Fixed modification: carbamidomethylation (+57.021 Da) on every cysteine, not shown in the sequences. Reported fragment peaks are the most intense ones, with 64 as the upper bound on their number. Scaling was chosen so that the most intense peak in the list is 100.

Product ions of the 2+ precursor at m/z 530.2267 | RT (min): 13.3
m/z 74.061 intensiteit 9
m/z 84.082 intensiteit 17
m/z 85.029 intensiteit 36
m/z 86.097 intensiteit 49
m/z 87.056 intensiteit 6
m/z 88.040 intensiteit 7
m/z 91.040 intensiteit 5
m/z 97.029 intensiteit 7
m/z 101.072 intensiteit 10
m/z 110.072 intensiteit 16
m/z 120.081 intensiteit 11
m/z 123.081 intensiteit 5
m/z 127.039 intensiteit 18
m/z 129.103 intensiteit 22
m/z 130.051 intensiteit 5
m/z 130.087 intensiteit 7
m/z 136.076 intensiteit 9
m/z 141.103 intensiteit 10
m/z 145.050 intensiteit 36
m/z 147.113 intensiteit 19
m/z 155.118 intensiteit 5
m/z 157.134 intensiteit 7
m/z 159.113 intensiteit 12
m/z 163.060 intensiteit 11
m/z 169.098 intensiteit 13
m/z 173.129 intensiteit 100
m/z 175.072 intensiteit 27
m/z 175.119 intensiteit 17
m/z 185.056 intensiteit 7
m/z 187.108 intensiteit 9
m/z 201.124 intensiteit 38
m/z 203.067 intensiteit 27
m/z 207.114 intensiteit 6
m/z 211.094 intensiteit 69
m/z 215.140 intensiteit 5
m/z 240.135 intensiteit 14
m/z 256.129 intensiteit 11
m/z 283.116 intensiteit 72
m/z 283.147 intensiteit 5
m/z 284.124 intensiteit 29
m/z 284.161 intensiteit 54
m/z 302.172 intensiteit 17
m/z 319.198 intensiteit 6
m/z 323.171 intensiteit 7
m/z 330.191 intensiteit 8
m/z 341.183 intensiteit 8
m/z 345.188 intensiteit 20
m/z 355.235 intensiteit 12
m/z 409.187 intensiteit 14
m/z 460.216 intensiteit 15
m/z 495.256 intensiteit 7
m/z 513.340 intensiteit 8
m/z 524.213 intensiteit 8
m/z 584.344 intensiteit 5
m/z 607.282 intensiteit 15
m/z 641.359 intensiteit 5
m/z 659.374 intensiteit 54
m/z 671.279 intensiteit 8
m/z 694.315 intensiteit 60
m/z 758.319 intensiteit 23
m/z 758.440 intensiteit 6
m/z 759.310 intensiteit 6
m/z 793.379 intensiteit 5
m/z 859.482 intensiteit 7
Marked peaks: 175.12 y1+ +R; 409.19 y3+ +SM[Oxidation]; 524.21 y4+ +D; 671.28 y5+ +F; 758.32 y6+ +S; 203.07 b2+ +DS; 345.19 y3-CH4SO+; 460.22 y4-CH4SO+; 607.28 y5-CH4SO+; 694.32 y6-CH4SO+; 185.06 b2-H2O+; 284.12 b3-H2O+; 88.04 a1+; 175.07 a2+; 120.08 immonium F
Call: DSVSFDSM[Oxidation]R, 99%
Theoretical neutral mass: 1058.4339 Da
Precursor error: +4.7 ppm
Source protein: DNA-directed RNA polymerase subunit beta' (rpoC, A0A0K2G9J9)
Neutral mass: 1058.439 Da
Order not fixed by the main ion series: D1-S2, S7-M8

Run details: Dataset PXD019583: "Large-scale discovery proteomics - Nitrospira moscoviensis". The biological source of the sample is Nitrospira moscoviensis. Sample conditions: strain: M-1; genome: NZ_CP011801.1; material: cells; medium: NOB mineral salts medium with nitrite; setting: membrane bioreactor, steady state; extract: membrane protein fraction (DDM solubilised). Proteolysis: trypsin. The measurements were made on Q Exactive.